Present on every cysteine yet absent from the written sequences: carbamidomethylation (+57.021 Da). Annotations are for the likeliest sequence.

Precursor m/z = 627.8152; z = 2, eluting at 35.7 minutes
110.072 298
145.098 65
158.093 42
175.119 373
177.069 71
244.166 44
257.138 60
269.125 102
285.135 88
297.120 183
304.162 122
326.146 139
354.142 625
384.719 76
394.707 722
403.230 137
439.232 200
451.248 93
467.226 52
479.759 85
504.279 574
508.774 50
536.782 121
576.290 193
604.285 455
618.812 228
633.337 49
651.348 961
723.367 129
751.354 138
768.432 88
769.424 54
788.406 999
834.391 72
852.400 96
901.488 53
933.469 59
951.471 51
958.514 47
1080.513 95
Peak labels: 175.119 (y1), 304.162 (y2), 403.230 (y3), 504.279 (y4), 651.348 (y5), 788.406 (y6), 394.707 (y6^2), 901.488 (y7), 451.248 (y7^2), 958.514 (y8), 479.759 (y8^2), 536.782 (y10^2), 297.120 (b4), 354.142 (b5), 467.226 (b6), 604.285 (b7), 751.354 (b8), 852.400 (b9), 951.471 (b10), 1080.513 (b11), 158.093 (y1-NH3), 633.337 (y5-H2O), 834.391 (b9-H2O), 269.125 (a4), 326.146 (a5), 439.232 (a6), 576.290 (a7), 618.812 (p-H2O^2), 257.138 (internal HF-CO), 285.135 (internal HF), 110.072 (imm H)
Call: (pyro)-QAGGGIHFTVER (99%)
Calculated mass: 1253.6153 Da
Precursor mass error: +0.4 ppm
Share of listed intensity explained: 92%
From protein: Probable imidazolonepropionase (AMDHD1, Q96NU7)
Location: 114-125
Measured neutral mass: 1253.616 Da

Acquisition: The biological source of the sample is Homo sapiens. Precursor fragmentation: HCD.